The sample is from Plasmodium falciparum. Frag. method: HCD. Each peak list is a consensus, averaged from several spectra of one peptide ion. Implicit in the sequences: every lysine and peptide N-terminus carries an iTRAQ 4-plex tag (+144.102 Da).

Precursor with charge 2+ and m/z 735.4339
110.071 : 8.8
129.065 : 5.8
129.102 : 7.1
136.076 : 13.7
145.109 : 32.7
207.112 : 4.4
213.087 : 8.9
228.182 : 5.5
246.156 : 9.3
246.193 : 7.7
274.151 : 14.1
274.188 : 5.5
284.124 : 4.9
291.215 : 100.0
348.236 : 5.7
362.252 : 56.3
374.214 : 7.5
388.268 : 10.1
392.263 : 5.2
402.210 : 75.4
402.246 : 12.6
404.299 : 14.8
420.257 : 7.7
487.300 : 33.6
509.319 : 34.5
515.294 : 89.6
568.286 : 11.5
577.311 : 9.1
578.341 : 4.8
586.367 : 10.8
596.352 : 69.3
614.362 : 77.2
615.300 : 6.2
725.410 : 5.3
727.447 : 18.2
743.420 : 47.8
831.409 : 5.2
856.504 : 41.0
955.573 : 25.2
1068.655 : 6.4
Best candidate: EQIVLFSFAK (99%)
Elemental formula: C65[13C]6H112N14[15N]2O17; Calculated mass: 1468.8533 Da; Explained intensity: 83%; Backbone bonds with an ion: 9 of 9; Source protein: T-complex protein 1 subunit eta (MAL3P3.6, O77323); Residues: 433-442; Protein's organism: Plasmodium falciparum; Order not shown by the fragments: none
Peaks accounted for:
110.071 : 8.8 (?)
129.065 : 5.8 (?)
129.102 : 7.1 (?)
136.076 : 13.7 (?)
145.109 : 32.7 (whole tag)
207.112 : 4.4 (?)
213.087 : 8.9 (?)
228.182 : 5.5 (?)
246.156 : 9.3 (a1+)
246.193 : 7.7 (?)
274.151 : 14.1 (b1+)
274.188 : 5.5 (y1-NH3+)
284.124 : 4.9 (?)
291.215 : 100.0 (y1+)
348.236 : 5.7 (?)
362.252 : 56.3 (y2+)
374.214 : 7.5 (a2+)
388.268 : 10.1 (?)
392.263 : 5.2 (?)
402.210 : 75.4 (b2+)
402.246 : 12.6 (?)
404.299 : 14.8 (?)
420.257 : 7.7 (?)
487.300 : 33.6 (a3+)
509.319 : 34.5 (y3+)
515.294 : 89.6 (b3+)
568.286 : 11.5 (?)
577.311 : 9.1 (?)
578.341 : 4.8 (y4-H2O+)
586.367 : 10.8 (a4+)
596.352 : 69.3 (y4+)
614.362 : 77.2 (b4+)
615.300 : 6.2 (?)
725.410 : 5.3 (y5-H2O+)
727.447 : 18.2 (b5+)
743.420 : 47.8 (y5+)
831.409 : 5.2 (?)
856.504 : 41.0 (y6+)
955.573 : 25.2 (y7+)
1068.655 : 6.4 (y8+)